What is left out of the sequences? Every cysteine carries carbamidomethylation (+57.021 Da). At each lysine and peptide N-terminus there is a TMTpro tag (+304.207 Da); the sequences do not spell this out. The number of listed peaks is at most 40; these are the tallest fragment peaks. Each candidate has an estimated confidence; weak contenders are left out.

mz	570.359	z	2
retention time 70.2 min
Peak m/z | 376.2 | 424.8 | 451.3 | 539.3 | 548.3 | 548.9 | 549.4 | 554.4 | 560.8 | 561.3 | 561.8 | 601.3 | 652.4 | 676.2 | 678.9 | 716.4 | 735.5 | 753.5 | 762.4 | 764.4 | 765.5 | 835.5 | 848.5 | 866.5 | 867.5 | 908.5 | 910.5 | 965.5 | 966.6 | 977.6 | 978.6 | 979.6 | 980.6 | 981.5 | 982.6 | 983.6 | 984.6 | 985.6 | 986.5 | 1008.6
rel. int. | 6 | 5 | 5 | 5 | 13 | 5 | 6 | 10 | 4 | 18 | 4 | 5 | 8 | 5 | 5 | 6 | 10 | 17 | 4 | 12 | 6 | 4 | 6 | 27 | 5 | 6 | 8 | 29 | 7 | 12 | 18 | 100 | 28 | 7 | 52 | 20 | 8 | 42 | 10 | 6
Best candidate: AYLTLVR, probability 99%
Mods: only the fixed ones | Formula: C47[13C]7H91N11[15N]2O13 | Backbone bonds with an ion: 6 of 6 | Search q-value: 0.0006 | Order not fixed by the main ion series: none
Peak labels: 601.3 y5, 764.4 y6, 376.2 b1, 539.3 b2, 652.4 b3, 753.5 b4, 866.5 b5, 965.5 b6, 735.5 b4-18, 848.5 b5-18, 561.3 precursor-18(2+), 765.5 y6 isotope, 867.5 b5 isotope, 966.6 b6 isotope

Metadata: Species sampled: Macaca mulatta. Proteins were digested with trypsin. Instrument of acquisition: Orbitrap Fusion. Expect fragment mass errors of up to 0.5 m/z.